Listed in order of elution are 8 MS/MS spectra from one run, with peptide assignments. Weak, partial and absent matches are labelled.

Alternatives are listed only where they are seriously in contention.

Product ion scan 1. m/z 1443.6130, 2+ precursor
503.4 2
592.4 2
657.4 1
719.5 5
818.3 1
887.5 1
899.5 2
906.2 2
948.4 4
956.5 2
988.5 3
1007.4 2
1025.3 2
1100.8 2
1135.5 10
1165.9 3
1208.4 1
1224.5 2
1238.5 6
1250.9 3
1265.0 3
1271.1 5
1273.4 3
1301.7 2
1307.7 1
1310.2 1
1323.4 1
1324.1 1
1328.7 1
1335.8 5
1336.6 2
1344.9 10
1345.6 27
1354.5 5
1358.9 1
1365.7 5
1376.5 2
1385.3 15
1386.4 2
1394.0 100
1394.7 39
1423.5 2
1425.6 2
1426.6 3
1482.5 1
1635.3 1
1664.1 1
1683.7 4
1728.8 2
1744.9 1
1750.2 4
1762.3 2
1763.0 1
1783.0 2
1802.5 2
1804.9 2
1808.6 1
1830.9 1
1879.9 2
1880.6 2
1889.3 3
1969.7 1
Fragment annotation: 503.4 = y4, 719.5 = y6, 988.5 = y9-H2O, 1135.5 = y10, 1238.5 = b11, 1250.9 = y11, 1307.7 = b12-H3PO4, 1344.9 = y24-H3PO4++, 1365.7 = y12, 1394.0 = precursor-H3PO4++, 1879.9 = b16
Candidate peptides:
1. VLQKPSVFGS[+79.9663]DS[+79.9663]DDDETSVSESLQR via the M+1 peak (0.85)
2. VLQKPS[+79.9663]VFGSDS[+79.9663]DDDETSVSESLQR via the M+1 peak (0.10)
Formula: C113H183N31O53P2
Monoisotopic mass: 2884.2053 Da
Explained intensity: 45%

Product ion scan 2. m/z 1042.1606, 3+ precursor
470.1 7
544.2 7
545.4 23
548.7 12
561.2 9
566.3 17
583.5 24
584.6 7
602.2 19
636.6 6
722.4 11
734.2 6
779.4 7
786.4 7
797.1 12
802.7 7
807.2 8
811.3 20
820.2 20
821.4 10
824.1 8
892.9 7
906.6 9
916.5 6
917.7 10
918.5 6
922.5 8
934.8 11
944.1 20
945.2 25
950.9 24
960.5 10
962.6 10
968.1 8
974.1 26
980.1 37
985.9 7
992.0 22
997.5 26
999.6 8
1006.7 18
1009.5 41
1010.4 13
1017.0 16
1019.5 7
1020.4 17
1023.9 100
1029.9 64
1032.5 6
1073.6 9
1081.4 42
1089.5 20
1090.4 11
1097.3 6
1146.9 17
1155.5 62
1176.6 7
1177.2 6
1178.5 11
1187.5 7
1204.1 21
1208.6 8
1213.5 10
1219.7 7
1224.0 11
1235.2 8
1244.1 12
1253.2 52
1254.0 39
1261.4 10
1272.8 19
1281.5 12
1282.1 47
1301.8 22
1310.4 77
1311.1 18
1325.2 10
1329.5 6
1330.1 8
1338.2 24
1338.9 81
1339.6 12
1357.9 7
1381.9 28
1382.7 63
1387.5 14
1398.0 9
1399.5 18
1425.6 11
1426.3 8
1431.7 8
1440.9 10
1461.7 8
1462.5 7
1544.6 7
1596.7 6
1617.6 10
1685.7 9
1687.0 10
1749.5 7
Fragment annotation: 544.2 = b7-H2O, 545.4 = y10++, 566.3 = y5, 722.4 = y7-H3PO4, 820.2 = y7, 892.9 = y27+++, 944.1 = y18++, 950.9 = y29+++, 962.6 = b11, 980.1 = y30+++, 1009.5 = precursor-H3PO4+++, 1081.4 = y21++, 1089.5 = y10, 1090.4 = y10 isotope, 1155.5 = y22++ or y23-H3PO4++, 1176.6 = y11, 1253.2 = y24++, 1261.4 = y26-H3PO4++, 1282.1 = y25++, 1310.4 = y26++, 1338.9 = y27++, 1425.6 = y29++, 1431.7 = b30-H2O++, 1440.9 = b30++
Candidate peptides:
1. ADSSSGGGPVFSSTGILEQGLSPGDSS[+79.9663]PPKPK via the M+1 peak (0.60)
2. ADSSSGGGPVFSSTGILEQGLS[+79.9663]PGDSSPPKPK via the M+1 peak (0.20)
3. ADSSSGGGPVFSSTGILEQGLSPGDS[+79.9663]SPPKPK via the M+1 peak (0.15)

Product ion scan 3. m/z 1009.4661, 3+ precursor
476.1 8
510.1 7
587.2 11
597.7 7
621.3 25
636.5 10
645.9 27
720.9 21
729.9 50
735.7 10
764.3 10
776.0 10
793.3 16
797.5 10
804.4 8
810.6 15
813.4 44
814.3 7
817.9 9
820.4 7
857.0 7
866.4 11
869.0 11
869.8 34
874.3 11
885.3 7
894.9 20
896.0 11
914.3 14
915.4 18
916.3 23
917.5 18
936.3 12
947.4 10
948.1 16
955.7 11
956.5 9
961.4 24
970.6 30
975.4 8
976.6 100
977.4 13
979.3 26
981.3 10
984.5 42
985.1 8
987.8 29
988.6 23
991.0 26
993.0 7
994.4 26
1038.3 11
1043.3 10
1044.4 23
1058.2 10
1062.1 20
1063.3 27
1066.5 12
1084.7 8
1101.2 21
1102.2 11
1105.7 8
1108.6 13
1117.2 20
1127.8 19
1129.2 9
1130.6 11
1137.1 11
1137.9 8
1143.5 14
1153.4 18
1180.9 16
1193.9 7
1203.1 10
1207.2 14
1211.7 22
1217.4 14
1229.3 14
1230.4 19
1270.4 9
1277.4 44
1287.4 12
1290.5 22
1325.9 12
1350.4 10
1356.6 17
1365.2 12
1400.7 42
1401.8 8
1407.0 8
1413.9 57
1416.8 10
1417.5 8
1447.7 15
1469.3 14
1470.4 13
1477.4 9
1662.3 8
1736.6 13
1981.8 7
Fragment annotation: 587.2 = b6-NH3, 597.7 = y11++, 621.3 = y5, 645.9 = y12++, 729.9 = y14++, 793.3 = y7, 804.4 = b8, 813.4 = y15++, 869.8 = y16++, 885.3 = b9-H2O, 948.1 = y17++, 976.6 = precursor-H3PO4+++, 984.5 = b10-H2O, 1062.1 = y19++, 1066.5 = b20++, 1117.2 = b21++, 1211.7 = y22++, 1277.4 = y23++, 1290.5 = y12, 1400.7 = b13, 1401.8 = b13 isotope, 1413.9 = y26++
Candidate peptides:
1. AQDSAMAEVVERLS[+79.9663]PAPSVLTGDGC[+57.0215]EQK via the M+1 peak (0.98)
Formula: C121H202N35O49PS2
Monoisotopic mass: 3024.3570 Da
Explained intensity: 38%

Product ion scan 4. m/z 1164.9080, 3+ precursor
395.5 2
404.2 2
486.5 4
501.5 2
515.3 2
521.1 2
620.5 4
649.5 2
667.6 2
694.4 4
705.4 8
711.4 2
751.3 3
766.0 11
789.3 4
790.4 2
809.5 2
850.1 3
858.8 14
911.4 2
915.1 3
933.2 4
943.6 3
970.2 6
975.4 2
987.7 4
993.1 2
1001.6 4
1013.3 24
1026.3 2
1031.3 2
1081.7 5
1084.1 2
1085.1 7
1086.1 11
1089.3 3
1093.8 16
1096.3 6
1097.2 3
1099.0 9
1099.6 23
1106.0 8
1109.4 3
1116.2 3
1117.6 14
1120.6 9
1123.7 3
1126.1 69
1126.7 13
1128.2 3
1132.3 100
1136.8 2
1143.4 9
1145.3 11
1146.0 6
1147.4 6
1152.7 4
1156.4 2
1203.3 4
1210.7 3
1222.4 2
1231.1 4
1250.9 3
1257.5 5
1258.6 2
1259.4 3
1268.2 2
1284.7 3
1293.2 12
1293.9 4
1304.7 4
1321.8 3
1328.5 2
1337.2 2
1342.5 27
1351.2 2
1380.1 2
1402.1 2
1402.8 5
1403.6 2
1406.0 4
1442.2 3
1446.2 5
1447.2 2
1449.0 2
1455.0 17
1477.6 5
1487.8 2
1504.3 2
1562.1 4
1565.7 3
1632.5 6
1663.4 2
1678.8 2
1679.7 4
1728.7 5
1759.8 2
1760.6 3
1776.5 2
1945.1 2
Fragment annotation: 705.4 = y5, 711.4 = b7-H3PO4, 766.0 = y13++, 809.5 = b7, 858.8 = y15++, 915.1 = y16++, 975.4 = b9-H2O, 1013.3 = y18++, 1093.8 = y30-H3PO4+++ or b20++, 1120.6 = y9, 1126.1 = y30+++, 1132.3 = precursor-H3PO4+++, 1145.3 = y20++, 1152.7 = y21-H3PO4++, 1293.2 = y24-H3PO4++, 1342.5 = y24++, 1402.8 = y12, 1403.6 = y12 isotope, 1455.0 = y26++, 1565.7 = b15-H3PO4, 1632.5 = y29++, 1678.8 = b16-H3PO4
Candidate peptides:
1. DLSTS[+79.9663]PKPSPIPS[+79.9663]PVLGQKPNASQSLLAWC[+57.0215]R via the M+1 peak (0.50)
2. DLS[+79.9663]TSPKPSPIPS[+79.9663]PVLGQKPNASQSLLAWC[+57.0215]R via the M+1 peak (0.35)
3. DLST[+79.9663]SPKPSPIPS[+79.9663]PVLGQKPNASQSLLAWC[+57.0215]R via the M+1 peak (0.10)

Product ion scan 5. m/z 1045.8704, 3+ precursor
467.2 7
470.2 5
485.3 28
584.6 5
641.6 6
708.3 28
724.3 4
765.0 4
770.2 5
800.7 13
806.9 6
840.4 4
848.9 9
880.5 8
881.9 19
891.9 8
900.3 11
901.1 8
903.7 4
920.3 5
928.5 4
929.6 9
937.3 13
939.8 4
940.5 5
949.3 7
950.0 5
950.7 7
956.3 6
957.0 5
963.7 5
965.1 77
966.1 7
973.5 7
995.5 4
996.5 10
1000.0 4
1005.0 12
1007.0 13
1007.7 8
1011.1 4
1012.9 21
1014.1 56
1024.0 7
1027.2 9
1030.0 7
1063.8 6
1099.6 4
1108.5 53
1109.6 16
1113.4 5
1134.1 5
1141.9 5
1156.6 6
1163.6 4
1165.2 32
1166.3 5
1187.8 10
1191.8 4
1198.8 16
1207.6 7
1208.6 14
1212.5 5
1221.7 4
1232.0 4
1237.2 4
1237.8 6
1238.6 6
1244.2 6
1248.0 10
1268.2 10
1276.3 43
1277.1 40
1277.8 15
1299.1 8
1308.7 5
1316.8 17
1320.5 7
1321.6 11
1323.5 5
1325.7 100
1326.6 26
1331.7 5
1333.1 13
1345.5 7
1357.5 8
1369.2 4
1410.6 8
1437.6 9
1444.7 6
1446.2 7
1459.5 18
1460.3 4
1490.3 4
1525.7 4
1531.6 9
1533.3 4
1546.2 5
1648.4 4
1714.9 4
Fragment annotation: 485.3 = y5, 584.6 = y6, 708.3 = b6-H2O, 765.0 = b14-H3PO4++, 800.7 = b15-H3PO4++, 880.5 = y19-H3PO4++, 900.3 = b17-H3PO4++, 929.6 = y19++, 937.3 = y20-H3PO4++, 965.1 = b18-H3PO4++, 1005.0 = b18-H2O++, 1012.9 = precursor-H3PO4+++, 1014.1 = b18++, 1108.5 = y12 or y22++, 1198.8 = b23-H3PO4++, 1237.8 = y13, 1248.0 = b23++, 1276.3 = b24++, 1277.1 = b25-H3PO4++, 1308.7 = y14, 1316.8 = b25-H2O++, 1325.7 = b25++, 1333.1 = y27++, 1410.6 = b28-H3PO4++ or y28++, 1437.6 = y15, 1459.5 = b28++
Candidate peptides:
1. WQRPASPPPFLPAT[+79.9663]AEAEPAEGLGVPGLAK via the M+1 peak (0.80)
2. WQRPAS[+79.9663]PPPFLPATAEAEPAEGLGVPGLAK via the M+1 peak (0.20)

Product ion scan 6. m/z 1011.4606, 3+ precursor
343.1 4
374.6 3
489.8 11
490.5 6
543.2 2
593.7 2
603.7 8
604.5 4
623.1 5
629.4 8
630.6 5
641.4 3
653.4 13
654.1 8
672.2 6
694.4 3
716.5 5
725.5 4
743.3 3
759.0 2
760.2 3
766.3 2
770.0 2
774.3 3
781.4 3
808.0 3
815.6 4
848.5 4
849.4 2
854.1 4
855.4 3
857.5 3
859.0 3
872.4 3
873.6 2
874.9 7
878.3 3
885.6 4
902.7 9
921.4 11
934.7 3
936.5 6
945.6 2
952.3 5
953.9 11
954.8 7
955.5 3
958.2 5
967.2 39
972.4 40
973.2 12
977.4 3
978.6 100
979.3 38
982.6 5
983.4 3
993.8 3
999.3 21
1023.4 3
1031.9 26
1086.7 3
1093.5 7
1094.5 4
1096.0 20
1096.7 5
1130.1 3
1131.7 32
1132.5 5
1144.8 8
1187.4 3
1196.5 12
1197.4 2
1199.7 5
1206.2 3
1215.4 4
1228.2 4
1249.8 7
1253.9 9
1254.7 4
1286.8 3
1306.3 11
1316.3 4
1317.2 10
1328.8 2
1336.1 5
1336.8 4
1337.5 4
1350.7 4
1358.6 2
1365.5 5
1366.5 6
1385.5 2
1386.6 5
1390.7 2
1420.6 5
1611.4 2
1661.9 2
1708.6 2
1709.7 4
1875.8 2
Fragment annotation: 489.8 = y8++, 543.2 = b6-H3PO4, 623.1 = b6-H2O, 629.4 = y5, 641.4 = b6, 653.4 = y11++, 672.2 = b7-H3PO4, 743.3 = b8-H3PO4, 872.4 = b9-H3PO4, 902.7 = y16++, 921.4 = b18-H3PO4++ or y25-H3PO4+++, 952.3 = b9-H2O, 953.9 = y25+++, 967.2 = y17++, 1031.9 = y18++, 1093.5 = y9, 1094.5 = y9 isotope, 1096.0 = y19++, 1131.7 = y20++, 1196.5 = y21++, 1253.9 = y22++
Candidate peptides:
1. ATEGS[+79.9663]DEAEEEGSQLIVLDPDHPLMIR via the M+1 peak (0.50)
2. ATEGS[+79.9663]DEAEEEGSQ[+0.9840]LIVLDPDHPLMIR (0.30)
3. AT[+79.9663]EGSDEAEEEGSQLIVLDPDHPLMIR via the M+1 peak (0.15)

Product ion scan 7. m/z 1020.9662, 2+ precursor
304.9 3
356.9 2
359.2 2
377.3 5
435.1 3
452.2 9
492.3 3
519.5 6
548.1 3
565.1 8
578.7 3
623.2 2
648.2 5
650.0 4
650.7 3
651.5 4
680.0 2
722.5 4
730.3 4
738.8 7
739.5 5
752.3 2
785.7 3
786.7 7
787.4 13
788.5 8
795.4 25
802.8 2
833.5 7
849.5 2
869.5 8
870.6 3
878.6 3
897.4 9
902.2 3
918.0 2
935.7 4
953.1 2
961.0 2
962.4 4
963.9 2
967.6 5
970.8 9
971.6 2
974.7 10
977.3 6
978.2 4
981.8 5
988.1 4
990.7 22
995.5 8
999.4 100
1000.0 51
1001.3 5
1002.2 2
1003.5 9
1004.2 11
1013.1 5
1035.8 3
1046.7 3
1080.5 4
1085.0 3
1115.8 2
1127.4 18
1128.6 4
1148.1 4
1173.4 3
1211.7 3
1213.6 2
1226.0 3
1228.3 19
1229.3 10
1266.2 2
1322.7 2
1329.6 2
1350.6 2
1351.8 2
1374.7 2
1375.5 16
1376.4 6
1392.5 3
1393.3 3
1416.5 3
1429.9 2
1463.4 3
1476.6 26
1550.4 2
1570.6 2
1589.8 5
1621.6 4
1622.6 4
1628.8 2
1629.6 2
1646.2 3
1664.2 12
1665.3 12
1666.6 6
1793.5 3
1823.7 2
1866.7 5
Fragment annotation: 304.9 = b3, 452.2 = b4, 492.3 = y4, 565.1 = b5, 648.2 = b6-H2O, 738.8 = y13++, 787.4 = y7, 788.5 = y7 isotope, 795.4 = b7-H2O or y14++, 897.4 = y16++, 970.8 = y17++, 995.5 = y9-H2O, 1127.4 = y10, 1128.6 = y10 isotope, 1228.3 = y11, 1229.3 = y11 isotope, 1375.5 = y12, 1376.4 = y12 isotope, 1476.6 = y13, 1866.7 = b17
Candidate peptides:
1. [+43.0058]-GFGFITFTNPEHASDAMR (0.85)
2. something else (0.15)
Formula: C90H129N25O28S
Monoisotopic mass: 2039.9160 Da
Explained intensity: 31%

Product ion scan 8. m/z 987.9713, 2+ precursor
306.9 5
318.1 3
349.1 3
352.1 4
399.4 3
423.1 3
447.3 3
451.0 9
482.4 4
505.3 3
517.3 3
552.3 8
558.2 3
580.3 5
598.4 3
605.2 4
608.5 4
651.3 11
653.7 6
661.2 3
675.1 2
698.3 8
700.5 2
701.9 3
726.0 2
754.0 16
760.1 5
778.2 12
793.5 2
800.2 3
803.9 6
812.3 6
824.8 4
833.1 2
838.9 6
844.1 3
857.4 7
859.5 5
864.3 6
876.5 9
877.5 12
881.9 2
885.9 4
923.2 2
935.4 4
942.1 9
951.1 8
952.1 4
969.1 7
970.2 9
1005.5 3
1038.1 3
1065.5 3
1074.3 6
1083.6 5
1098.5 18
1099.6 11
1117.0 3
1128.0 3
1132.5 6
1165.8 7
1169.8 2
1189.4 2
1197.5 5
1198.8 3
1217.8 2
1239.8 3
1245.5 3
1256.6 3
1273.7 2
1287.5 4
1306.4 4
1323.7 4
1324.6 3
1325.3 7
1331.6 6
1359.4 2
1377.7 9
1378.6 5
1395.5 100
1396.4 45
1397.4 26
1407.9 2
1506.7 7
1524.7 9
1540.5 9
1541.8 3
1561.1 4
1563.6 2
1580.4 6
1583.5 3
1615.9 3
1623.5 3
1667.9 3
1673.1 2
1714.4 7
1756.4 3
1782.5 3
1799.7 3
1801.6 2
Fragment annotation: 352.1 = b3, 423.1 = a4, 451.0 = b4, 580.3 = b5, 651.3 = y5, 754.0 = y13-H2O++, 778.2 = b7, 864.3 = y7, 877.5 = b8, 1098.5 = y9, 1099.6 = y9 isotope, 1377.7 = y12-H2O, 1395.5 = y12, 1396.4 = y12 isotope, 1524.7 = y13, 1540.5 = b14, 1623.5 = y14
Candidate peptides:
1. GFFVQ[+0.9840]PTVFSNVTDEMR (0.98)
Formula: C89H131N21O28S
Monoisotopic mass: 1973.9193 Da
Explained intensity: 44%

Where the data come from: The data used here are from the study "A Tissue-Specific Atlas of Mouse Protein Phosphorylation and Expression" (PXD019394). Sample species: Mus musculus. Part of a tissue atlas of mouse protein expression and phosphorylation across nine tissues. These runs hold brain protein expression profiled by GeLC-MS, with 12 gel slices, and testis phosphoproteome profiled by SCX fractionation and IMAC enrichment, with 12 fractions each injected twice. Conditions of this sample: run type: fraction series; material: testis; extract: phosphopeptides, SCX-IMAC enrichment; fraction: 6. Peptides were produced with trypsin as the protease. Measured on LTQ Orbitrap (CID). Expect fragment mass errors of up to 0.5 m/z.